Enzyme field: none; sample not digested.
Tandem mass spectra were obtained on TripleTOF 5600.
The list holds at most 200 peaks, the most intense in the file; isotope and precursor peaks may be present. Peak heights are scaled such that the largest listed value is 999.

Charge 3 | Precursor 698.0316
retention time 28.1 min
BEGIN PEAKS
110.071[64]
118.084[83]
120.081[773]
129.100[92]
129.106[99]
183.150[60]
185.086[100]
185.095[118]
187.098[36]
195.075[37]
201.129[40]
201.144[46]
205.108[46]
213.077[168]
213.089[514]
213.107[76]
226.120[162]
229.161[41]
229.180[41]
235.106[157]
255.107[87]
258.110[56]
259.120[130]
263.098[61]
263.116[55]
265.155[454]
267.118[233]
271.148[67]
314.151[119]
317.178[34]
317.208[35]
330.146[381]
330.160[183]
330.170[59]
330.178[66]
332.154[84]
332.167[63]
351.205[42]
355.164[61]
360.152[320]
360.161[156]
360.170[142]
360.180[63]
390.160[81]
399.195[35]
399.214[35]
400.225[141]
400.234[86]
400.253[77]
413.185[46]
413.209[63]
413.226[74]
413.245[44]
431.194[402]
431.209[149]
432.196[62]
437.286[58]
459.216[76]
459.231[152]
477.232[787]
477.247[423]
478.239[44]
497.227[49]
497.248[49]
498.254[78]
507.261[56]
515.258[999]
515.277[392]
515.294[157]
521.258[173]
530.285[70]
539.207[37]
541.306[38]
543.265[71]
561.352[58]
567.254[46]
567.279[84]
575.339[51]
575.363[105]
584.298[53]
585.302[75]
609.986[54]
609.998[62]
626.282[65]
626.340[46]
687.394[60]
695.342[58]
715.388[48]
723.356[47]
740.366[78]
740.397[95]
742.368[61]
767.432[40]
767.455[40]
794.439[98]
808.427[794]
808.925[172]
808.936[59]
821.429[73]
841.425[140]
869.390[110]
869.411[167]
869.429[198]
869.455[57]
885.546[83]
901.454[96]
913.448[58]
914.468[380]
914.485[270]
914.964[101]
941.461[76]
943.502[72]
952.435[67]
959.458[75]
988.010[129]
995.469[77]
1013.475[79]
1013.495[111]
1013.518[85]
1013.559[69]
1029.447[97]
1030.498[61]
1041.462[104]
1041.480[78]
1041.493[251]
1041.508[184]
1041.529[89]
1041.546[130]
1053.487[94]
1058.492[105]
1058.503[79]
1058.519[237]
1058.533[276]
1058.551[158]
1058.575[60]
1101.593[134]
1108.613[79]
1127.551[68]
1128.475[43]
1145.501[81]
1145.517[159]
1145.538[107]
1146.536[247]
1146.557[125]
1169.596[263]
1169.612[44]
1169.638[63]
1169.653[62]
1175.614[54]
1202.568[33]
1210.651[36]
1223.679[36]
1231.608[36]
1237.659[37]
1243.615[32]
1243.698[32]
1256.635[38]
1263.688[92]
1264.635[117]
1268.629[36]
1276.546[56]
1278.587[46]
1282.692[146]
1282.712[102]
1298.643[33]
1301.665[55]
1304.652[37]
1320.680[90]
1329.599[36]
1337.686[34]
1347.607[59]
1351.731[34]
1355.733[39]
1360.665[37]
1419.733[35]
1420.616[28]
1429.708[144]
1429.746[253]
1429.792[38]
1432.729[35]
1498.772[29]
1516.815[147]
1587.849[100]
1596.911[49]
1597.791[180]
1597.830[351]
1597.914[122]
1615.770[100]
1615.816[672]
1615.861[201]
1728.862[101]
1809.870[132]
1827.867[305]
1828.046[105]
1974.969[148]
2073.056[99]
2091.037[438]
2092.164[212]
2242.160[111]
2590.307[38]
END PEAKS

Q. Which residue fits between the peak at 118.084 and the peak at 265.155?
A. Delta = 147.071; match: phenylalanine (F) (residue mass 147.068).

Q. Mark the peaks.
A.
  118.084 y1 +V
  265.155 y2 +F
  477.232 y4 +PD
  1223.679 y11
  400.234 b3 +DRK
  515.258 b4 +D
  740.366 b6 +PQ
  869.411 b7 +E
  1041.493 b9 +TA
  521.258 b9 2+
  1169.596 b10 +K
  585.302 b10 2+
  1282.692 b11 +L
  1429.746 b12 +F
  715.388 b12 2+
  1516.815 b13 +S
  1615.861 b14 +V
  808.427 b14 2+
  1827.867 b16 +PD
  914.468 b16 2+
  1974.969 b17 +F
  988.010 b17 2+
  459.231 y4-H2O
  255.107 b2-NH3
  497.248 b4-H2O
  723.356 b6-NH3
  952.435 b8-H2O
  1264.635 b11-H2O
  1498.772 b13-H2O
  1597.830 b14-H2O
  1809.870 b16-H2O
  841.425 a7
  1013.495 a9
  1587.849 a14
  355.164 internal PQE
  360.152 internal PDF
  120.081 immonium F
  478.239 y4 isotope
  808.925 b14 2+ isotope
  808.936 b14 2+ isotope
  914.964 b16 2+ isotope

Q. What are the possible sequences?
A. DRKDPQETAKLFSVPDFV (99%)